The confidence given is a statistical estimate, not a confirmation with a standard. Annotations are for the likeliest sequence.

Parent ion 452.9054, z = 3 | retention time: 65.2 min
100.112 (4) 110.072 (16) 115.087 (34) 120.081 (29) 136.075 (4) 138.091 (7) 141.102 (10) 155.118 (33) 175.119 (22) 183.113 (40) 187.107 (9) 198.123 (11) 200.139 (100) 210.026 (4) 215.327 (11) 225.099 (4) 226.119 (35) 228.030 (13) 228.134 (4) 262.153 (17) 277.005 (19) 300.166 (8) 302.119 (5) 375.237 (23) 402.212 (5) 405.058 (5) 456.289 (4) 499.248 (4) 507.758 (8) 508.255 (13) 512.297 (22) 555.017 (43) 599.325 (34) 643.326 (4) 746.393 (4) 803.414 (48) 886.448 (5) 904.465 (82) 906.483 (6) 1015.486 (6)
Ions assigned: 175.119 y1 +R, 262.153 y2 +S, 375.237 y3 +L, 512.297 y4 +H, 599.325 y5 +S, 300.166 y5^2, 746.393 y6 +F, 803.414 y7 +G, 402.212 y7^2, 904.465 y8 +T, 228.134 b2 +NL, 886.448 y8-H2O, 1015.486 y9-NH3, 507.758 y9-H2O^2, 508.255 y9-NH3^2, 200.139 a2, 198.123 internal PQ-CO, 225.099 internal SH, 226.119 internal PQ, 110.072 imm(H), 120.081 imm(F)
Best hit: NLPQTGFSHLSR (confidence 99%)
Molecular formula: C59H93N19O18; Bonds covered: 9 of 11; Observed mass: 1355.694 Da; Cleavage: one end was not made by the enzyme; Order not shown by the fragments: N1-L2, P3-Q4

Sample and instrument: The protease here was trypsin. The instrument in this experiment was Q Exactive HF.